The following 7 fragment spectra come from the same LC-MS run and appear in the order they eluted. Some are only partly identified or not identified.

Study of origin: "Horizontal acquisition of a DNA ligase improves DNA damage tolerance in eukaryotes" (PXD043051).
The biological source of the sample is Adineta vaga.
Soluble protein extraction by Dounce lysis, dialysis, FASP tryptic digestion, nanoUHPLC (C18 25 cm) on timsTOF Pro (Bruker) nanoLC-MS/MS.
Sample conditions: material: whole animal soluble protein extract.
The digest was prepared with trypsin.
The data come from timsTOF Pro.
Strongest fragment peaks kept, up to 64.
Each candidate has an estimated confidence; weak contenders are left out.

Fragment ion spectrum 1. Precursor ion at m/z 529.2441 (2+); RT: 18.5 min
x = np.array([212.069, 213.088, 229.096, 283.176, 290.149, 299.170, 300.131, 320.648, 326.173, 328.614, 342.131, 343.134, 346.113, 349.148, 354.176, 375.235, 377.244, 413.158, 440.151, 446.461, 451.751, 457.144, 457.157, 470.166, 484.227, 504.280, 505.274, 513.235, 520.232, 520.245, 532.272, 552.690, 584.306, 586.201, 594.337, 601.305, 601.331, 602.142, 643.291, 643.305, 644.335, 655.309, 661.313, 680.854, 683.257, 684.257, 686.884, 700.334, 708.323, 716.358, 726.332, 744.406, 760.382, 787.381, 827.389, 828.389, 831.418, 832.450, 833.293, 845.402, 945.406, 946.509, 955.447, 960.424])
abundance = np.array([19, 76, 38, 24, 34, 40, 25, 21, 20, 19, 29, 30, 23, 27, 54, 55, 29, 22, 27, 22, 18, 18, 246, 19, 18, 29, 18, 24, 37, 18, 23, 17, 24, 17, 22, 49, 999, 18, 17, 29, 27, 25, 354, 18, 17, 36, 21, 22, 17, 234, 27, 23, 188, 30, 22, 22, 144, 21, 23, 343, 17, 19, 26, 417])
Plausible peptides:
1) PDEDPEVTR	almost certain
Residues whose order the peaks leave open: V7-R9
Marked peaks: [(601.331, "y5"), (960.424, "y8"), (845.402, "y7"), (457.157, "b4"), (716.358, "y6"), (213.088, "b2"), (375.235, "y3"), (504.280, "y4"), (342.131, "b3"), (584.306, "y5-17"), (828.389, "y7-18 13C"), (827.389, "y7-18"), (326.173, "int(PEV)"), (683.257, "b6")]

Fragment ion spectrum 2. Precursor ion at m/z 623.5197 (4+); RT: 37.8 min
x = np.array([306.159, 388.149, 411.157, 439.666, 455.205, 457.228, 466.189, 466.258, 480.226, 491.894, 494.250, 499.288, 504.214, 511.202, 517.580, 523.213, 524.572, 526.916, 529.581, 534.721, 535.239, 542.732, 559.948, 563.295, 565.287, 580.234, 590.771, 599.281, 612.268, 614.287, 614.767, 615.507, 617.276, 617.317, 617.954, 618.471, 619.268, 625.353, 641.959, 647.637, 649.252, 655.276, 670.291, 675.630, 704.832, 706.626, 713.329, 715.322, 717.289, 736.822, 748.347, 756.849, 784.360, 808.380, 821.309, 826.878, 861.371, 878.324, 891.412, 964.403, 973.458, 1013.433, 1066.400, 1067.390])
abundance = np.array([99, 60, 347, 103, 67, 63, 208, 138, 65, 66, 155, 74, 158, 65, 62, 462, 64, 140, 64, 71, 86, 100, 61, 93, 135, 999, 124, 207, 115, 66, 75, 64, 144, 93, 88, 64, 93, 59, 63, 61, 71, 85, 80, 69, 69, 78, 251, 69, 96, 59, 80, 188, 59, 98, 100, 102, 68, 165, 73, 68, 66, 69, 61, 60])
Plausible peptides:
1) LGWHASGTYSHIDSTGGSN[Ammonia-loss]GGC[Carbamidomethyl]MR	less likely
2) LGWHASGTYSHLDSTGGSN[Ammonia-loss]GGC[Carbamidomethyl]MR	less likely
The sequence fits with Ile and with Leu.
Marked peaks, taking the likeliest candidate: [(580.234, "y5"), (523.213, "y4"), (411.157, "y8^2+"), (713.329, "b13^2+"), (466.189, "y3"), (599.281, "b11^2+"), (756.849, "b14^2+"), (878.324, "y9"), (494.250, "b4"), (466.258, "a4"), (565.287, "b5"), (439.666, "y9^2+"), (826.878, "b16-18^2+"), (821.309, "y8"), (306.159, "y2"), (619.268, "precursor-17^4+"), (1013.433, "b21^2+"), (973.458, "b9"), (1066.400, "y11")]

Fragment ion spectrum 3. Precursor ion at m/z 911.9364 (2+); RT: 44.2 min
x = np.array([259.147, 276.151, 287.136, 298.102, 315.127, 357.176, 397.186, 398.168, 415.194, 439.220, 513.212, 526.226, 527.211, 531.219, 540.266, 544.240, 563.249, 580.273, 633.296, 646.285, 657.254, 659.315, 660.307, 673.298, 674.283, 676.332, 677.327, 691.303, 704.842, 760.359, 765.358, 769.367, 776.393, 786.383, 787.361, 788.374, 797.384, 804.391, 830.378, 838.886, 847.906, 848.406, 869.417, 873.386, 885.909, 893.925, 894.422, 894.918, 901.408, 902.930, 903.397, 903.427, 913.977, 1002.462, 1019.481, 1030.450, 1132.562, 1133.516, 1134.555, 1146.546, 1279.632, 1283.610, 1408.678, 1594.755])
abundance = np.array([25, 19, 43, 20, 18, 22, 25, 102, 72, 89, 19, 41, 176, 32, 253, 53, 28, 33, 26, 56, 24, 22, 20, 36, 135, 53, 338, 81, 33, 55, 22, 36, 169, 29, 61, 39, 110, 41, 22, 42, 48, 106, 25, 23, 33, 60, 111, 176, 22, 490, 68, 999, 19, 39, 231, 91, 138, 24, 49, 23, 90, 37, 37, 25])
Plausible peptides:
1) REEFELQN[Deamidated]KEQSER	more likely than not
2) REEFELQ[Deamidated]NKEQSER	less likely
3) REEEFLQ[Deamidated]NKEQSER	less likely
Marked peaks, taking the likeliest candidate: [(903.427, "precursor-17^2+"), (902.930, "precursor-18^2+"), (1019.481, "y8"), (776.393, "y6"), (1132.562, "y9"), (674.283, "b5-17"), (398.168, "b3-17"), (1030.450, "b8-17"), (691.303, "b5"), (415.194, "b3"), (787.361, "b6-17"), (760.359, "b12^2+"), (287.136, "y2-17"), (804.391, "b6"), (1002.462, "y8-17"), (1408.678, "y11"), (673.298, "b5-18"), (769.367, "y12^2+"), (704.842, "y11^2+"), (786.383, "b6-18"), (397.186, "b3-18"), (357.176, "int(LQN[Deamidated])")]

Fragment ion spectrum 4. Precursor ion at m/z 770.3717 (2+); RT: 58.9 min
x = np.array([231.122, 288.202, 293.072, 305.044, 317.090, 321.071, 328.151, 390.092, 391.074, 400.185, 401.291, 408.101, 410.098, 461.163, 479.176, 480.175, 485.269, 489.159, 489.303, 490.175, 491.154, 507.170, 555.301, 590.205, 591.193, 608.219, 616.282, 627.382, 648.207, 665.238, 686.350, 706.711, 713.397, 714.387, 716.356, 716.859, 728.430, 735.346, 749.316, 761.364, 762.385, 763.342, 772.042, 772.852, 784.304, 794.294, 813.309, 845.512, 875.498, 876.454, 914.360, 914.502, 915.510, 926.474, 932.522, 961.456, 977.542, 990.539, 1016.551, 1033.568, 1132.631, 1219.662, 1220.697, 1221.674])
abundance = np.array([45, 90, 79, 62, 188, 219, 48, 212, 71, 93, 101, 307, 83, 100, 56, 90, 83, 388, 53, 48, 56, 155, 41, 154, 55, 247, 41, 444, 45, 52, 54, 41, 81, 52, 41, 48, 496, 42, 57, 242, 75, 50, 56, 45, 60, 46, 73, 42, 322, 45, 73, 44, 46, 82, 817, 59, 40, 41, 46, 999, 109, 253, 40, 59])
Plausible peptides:
1) C[Carbamidomethyl]C[Carbamidomethyl]SVTGFTPE[Methyl]VIR	highly likely
2) C[Carbamidomethyl]C[Carbamidomethyl]SVTGFTPEVIR[Methyl]	less likely
The peaks do not settle the modification site.
Residues whose order the peaks leave open: P9-V11, I12-R13
Marked peaks, taking the likeliest candidate: [(1033.568, "y9"), (932.522, "y8"), (728.430, "y6"), (627.382, "y5"), (489.159, "b4-18"), (875.498, "y7"), (408.101, "b3"), (1219.662, "y11"), (608.219, "b5"), (761.364, "precursor-18^2+"), (321.071, "b2"), (390.092, "b3-18"), (507.170, "b4"), (590.205, "b5-18"), (1132.631, "y10"), (288.202, "y2"), (293.072, "a2"), (479.176, "a4"), (665.238, "b6"), (794.294, "b7-18"), (915.510, "y8-18 13C"), (1016.551, "y9-17"), (914.502, "y8-18")]

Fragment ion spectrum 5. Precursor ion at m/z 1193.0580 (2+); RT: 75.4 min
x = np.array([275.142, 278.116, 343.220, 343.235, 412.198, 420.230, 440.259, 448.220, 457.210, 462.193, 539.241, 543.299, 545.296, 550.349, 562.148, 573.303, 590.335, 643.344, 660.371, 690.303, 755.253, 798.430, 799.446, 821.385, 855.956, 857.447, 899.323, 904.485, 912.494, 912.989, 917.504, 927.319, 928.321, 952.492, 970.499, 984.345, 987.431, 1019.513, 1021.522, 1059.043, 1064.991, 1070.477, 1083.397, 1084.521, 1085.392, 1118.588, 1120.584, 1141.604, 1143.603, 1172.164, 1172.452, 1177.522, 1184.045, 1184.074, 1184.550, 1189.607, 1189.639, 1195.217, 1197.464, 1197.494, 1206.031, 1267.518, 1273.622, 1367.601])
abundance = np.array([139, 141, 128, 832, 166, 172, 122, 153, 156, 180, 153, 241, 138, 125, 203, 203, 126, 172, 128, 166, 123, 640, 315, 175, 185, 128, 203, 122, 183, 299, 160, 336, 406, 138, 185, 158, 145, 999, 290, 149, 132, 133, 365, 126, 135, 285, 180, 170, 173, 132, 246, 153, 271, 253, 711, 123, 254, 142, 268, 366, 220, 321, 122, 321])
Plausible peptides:
1) C[Pyro-carbamidomethyl]SSEDLDHGVLAVGYGVANDPVK	more likely than not
Marked peaks: [(1019.513, "y10"), (343.235, "y3"), (1184.550, "precursor-17^2+"), (798.430, "y16^2+"), (1083.397, "b10"), (927.319, "b8"), (1267.518, "b12"), (799.446, "y8"), (912.989, "y18^2+ 13C"), (1118.588, "y11"), (1184.045, "precursor-18^2+"), (562.148, "b5"), (899.323, "a8"), (855.956, "y17^2+"), (912.494, "y18^2+"), (643.344, "y6"), (984.345, "b9"), (278.116, "int(GYG)"), (1070.477, "b21^2+"), (1189.607, "y12"), (440.259, "y4-18")]

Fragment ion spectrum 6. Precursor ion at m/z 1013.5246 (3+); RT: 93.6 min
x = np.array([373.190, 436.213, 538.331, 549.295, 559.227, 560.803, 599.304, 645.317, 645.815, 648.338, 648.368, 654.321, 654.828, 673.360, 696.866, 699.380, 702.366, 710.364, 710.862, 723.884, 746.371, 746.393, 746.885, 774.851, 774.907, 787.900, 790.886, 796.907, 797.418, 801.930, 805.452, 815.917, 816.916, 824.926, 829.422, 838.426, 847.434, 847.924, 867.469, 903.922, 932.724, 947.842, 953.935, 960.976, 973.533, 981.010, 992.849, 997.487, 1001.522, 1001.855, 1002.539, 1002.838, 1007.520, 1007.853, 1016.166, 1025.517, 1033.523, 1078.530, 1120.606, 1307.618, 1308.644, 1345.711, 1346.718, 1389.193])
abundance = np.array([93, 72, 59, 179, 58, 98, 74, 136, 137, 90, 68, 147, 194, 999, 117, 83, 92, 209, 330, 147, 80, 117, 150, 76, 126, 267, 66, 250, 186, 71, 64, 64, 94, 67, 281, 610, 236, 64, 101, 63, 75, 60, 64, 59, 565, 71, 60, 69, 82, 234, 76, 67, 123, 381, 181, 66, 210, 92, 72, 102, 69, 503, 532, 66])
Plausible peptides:
1) GVLVGHN[Deamidated]DWVTQIATTPQFPDIVLSSSR	more likely than not
Marked peaks: [(673.360, "y12^2+"), (838.426, "b16-18^2+"), (973.533, "y9"), (1346.718, "y12 13C"), (1345.711, "y12"), (1007.853, "precursor-17^3+"), (710.862, "b13^2+"), (787.900, "b15-18^2+"), (796.907, "b15^2+"), (847.434, "b16^2+"), (1033.523, "b19^2+"), (654.828, "b12^2+ 13C"), (549.295, "y5"), (723.884, "y13^2+"), (654.321, "b12^2+"), (645.815, "b12-17^2+"), (645.317, "b12-18^2+"), (1007.520, "precursor-18^3+"), (746.393, "b14^2+"), (560.803, "y10^2+"), (1078.530, "b10"), (436.213, "y4"), (1120.606, "y10"), (981.010, "y18^2+"), (648.368, "y6"), (1389.193, "b26^2+")]

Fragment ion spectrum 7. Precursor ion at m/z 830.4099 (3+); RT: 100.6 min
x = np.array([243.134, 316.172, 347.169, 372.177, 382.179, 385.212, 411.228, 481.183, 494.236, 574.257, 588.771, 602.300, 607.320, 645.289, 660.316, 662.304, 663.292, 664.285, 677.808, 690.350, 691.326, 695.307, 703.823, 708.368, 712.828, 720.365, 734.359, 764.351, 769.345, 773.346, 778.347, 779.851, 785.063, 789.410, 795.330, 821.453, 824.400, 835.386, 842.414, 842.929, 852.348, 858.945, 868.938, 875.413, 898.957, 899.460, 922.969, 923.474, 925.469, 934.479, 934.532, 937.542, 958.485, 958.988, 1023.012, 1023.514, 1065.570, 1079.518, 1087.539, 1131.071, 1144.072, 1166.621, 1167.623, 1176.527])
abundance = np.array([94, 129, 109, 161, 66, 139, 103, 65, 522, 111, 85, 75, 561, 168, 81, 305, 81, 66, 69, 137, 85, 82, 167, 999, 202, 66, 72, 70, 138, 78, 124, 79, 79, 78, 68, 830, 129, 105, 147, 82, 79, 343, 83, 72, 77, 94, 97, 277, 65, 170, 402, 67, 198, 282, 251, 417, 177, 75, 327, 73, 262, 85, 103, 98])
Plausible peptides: unidentified